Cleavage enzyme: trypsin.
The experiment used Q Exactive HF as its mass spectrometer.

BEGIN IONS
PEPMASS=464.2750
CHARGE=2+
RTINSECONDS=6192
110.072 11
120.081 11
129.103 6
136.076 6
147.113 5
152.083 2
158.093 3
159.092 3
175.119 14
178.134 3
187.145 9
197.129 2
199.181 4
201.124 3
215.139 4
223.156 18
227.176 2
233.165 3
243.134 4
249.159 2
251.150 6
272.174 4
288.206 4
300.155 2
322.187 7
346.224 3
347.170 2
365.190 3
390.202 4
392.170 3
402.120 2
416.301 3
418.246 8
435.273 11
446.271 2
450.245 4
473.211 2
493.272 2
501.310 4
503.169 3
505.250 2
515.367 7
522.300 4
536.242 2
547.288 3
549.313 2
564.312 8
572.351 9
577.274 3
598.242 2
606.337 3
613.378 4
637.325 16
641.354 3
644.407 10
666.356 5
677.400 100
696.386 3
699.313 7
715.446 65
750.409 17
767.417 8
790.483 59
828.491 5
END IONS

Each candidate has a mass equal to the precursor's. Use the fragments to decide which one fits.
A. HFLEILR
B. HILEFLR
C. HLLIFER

Answer: B

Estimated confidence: firm
Interpreted peaks: 677.400 y5, 790.483 y6, 223.156 a2, 175.119 y1, 110.072 imm H, 435.273 y3, 120.081 imm F, 564.312 y4, 418.246 y3-17, 251.150 b2, 215.139 int. LE-28, 390.202 int. LEF, 199.181 int. IL-28, 243.134 int. LE, 288.206 y2, 547.288 y4-17, 158.093 y1-17, 346.224 b3-18, 493.272 b4, 227.176 int. IL